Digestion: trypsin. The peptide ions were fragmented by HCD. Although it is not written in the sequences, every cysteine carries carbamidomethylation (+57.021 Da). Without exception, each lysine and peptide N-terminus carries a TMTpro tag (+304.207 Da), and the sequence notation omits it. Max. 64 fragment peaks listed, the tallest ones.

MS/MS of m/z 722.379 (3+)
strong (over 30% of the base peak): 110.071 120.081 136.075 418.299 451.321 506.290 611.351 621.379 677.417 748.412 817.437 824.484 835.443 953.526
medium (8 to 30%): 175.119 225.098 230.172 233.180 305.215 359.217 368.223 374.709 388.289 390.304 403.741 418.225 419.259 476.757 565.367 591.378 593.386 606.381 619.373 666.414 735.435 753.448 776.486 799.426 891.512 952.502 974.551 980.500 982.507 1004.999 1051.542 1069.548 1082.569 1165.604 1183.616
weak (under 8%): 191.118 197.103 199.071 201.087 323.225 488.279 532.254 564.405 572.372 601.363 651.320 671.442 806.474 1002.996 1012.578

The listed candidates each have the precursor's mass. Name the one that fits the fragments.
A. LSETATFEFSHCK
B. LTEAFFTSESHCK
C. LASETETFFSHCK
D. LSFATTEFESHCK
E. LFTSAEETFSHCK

(E)
A count of matched b and y ions gives 11 for A, 7 for B, 10 for C, 8 for D and 15 for E.

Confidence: 0.99
Peak identities: 110.071 Imm-H, 120.081 Imm-F, 197.103 int(SH-CO), 201.087 int(AE), 225.098 int(SH), 305.215 whole tag, 374.709 y3++, 390.304 a1, 418.225 y4++, 418.299 b1, 451.321 y1, 565.367 b2, 611.351 y2, 666.414 b3, 735.435 b4-H2O, 748.412 y3, 753.448 b4, 806.474 b5-H2O, 817.437 y4-H2O, 824.484 b5, 835.443 y4, 953.526 b6, 982.507 y5, 1082.569 b7, 1165.604 b8-H2O, 1183.616 b8